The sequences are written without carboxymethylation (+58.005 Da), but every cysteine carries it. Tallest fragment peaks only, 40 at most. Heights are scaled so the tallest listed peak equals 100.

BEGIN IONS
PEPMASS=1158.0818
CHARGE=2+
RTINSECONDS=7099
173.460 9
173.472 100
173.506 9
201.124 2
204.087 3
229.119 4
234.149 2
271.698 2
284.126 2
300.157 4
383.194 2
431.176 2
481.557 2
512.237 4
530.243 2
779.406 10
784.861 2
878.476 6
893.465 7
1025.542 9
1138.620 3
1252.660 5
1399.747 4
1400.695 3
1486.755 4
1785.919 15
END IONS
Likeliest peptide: VEATEPTTSFNLFVGNLNFSK
Estimated probability: 99%
Explained intensity: 40% | Neutral mass: 2314.149 Da
What each peak is:
201.124,a2
229.119,b2
234.149,y2
300.157,b3
383.194,b4-H2O
431.176,int EATE
512.237,b5-H2O
530.243,b5
779.406,y7
878.476,y8
893.465,y16++
1025.542,y9
1138.620,y10
1252.660,y11
1399.747,y12
1486.755,y13
1785.919,y16

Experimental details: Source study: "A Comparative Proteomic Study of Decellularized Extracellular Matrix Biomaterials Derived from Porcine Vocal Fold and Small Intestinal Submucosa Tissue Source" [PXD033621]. Origin (species): Sus scrofa. Experimental condition: material: vocal fold; treatment: native (not decellularized). Digestion of the proteins employed trypsin. The experiment used Orbitrap Fusion as its mass spectrometer.